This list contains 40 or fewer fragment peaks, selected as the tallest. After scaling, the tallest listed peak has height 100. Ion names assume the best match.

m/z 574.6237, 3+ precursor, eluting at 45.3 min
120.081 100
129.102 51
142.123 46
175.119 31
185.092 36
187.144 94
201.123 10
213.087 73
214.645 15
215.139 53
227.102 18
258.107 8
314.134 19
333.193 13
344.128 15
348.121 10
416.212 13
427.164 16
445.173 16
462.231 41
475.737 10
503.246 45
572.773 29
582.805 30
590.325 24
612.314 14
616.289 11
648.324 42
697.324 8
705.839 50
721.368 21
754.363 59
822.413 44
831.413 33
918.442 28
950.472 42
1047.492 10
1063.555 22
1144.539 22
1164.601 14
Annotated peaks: y1 +R (175.119), y4 +GTE (462.231), y5 +K (590.325), y6 +M (721.368), y7 +T (822.413), y8 +Q (950.472), y8(2+) (475.737), y9 +L (1063.555), y10 +T (1164.601), y10(2+) (582.805), y11(2+) +M (648.324), y12(2+) +D (705.839), y13(2+) +P (754.363), y13(3+) (503.246), b2 +IT (215.139), y12-17(2+) (697.324), a2 (187.144), int(PD-28) (185.092), int(PD) (213.087), int(TPD) (314.134), int(PDM) (344.128), int(DMT) (348.121), int(KGTE) (416.212), int(TPDM) (445.173)
Top hit: ITPDMTLQTMKGTER (prob. 0.99)
PTMs: none
Error: +0.3 ppm
Intensity explained: 66%
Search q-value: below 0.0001
Protein match: E3 SUMO-protein ligase RanBP2 (Ranbp2, Q9ERU9)
Position in protein: 2223-2237
Taxon: Mus musculus
Precursor neutral mass: 1720.849 Da
Residues whose order the peaks leave open: I1-T2, G12-E14
Likely co-fragmented peptide: TGFSTSPESPYTHWK/3 at m/z 575.60, with y2 (333.193), y6 (831.413), y7 (918.442), y8 (1047.492), y9 (1144.539)

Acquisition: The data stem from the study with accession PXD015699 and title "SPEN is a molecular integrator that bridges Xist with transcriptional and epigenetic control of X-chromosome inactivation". The sample material stems from Mus musculus. Experimental condition: material: nuclear extract; extract: GFP-trap immunoprecipitate. Protease: trypsin. Fragmentation: HCD; instrument: Q Exactive HF-X.